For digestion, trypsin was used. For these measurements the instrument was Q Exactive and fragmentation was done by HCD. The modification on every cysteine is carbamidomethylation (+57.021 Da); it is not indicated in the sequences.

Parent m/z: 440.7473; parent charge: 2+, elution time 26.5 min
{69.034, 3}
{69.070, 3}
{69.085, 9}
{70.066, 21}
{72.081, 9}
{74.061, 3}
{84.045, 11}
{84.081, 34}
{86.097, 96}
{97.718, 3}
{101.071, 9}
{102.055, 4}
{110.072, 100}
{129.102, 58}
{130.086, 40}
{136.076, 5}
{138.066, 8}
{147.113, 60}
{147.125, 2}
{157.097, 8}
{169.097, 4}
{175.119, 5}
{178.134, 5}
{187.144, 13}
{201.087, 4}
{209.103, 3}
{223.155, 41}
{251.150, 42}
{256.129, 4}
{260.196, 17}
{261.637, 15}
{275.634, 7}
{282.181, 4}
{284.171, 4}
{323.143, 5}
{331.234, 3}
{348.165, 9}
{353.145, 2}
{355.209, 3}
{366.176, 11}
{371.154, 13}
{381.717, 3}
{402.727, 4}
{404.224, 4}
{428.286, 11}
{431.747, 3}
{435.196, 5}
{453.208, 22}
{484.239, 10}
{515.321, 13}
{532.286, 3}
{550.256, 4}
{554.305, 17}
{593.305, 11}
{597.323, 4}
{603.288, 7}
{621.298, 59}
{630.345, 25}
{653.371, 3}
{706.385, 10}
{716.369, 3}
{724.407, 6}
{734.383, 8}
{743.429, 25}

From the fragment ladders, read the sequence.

The neutral mass of the precursor (m/z 440.7473, 2+) is 879.480 Da.

y ions, from the C-terminus, starting at water plus a proton (19.018):
y1 147.113: +128.095 = K
y2 260.196: +113.083 = L/I
y3 331.234: +71.038 = A
y4 428.286: +97.052 = P
y5 515.321: +87.035 = S
y6 630.345: +115.024 = D
y7 743.429: +113.084 = L/I
What remains between the final y ion and the whole peptide (MH+)? 137.06 = H

b series read N-terminus first; origin at a proton (1.007):
b2 251.150: +250.143 = tentatively H + L/I, order unknown
b3 366.176: +115.026 = D
b4 453.208: +87.032 = S
b5 550.256: +97.048 = P
b6 621.298: +71.042 = A
b7 734.383: +113.085 = L/I
Gap between the last b ion and the whole peptide (MH+, less water): 128.09 = K

The peptide HLDSPAIK is the match, with a theoretical mass of 879.481 Da. Telling L from I takes more than these masses.

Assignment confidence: secure
Fragment matches:
imm. H	110.072
imm. L/I	86.097
y1	147.113
b6	621.298
y1-18	129.102
b2	251.150
a2	223.155
y1-17	130.086
imm. K-17	84.081
y7	743.429
y6	630.345
b4	453.208
imm. P	70.066
y2	260.196
y5	515.321
internal DSPA	371.154
a6	593.305
b3	366.176
y4	428.286
a7	706.385
b3-18	348.165
b7	734.383
b5(2+)	275.634
b6-18	603.288
b4-18	435.196
internal SPA	256.129
internal PA	169.097
b5	550.256
internal PAI	282.181
b7-18	716.369
y3	331.234
parent-18(2+)	431.747